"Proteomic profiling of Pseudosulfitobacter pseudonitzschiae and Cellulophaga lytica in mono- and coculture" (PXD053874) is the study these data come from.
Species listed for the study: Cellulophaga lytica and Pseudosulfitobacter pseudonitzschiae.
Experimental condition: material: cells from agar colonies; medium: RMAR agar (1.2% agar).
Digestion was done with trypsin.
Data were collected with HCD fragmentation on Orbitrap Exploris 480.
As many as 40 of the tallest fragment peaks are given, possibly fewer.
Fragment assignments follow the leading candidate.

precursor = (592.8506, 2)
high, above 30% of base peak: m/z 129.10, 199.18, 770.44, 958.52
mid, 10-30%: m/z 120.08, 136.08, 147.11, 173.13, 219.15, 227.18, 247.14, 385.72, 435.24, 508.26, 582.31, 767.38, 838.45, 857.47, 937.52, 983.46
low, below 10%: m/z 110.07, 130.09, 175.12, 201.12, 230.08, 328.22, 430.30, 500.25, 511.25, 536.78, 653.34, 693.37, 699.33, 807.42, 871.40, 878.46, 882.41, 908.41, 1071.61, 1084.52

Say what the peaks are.
y1-H2O: 129.10
y1-NH3: 130.09
y1: 147.11
a2: 199.18
b2: 227.18
b3: 328.22
y7^2+: 385.72
y4: 430.30
int. PQDAV: 511.25
y7: 770.44
y8: 857.47
y9: 958.52
y10: 1071.61

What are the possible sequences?
1. IITSPQDAVIK, probability 0.99

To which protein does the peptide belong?
2-amino-3-ketobutyrate coenzyme A ligase (kbl, F0RGP3, Cellulophaga lytica), residues 27 to 37.

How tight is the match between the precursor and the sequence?
We calculate m/z 592.8479, so the error is +4.6 ppm.

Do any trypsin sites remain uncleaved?
Missed sites: 0.

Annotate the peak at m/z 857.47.
The signal at m/z 857.47 is annotated y8: the last 8 residues (SPQDAVIK), charge 1+.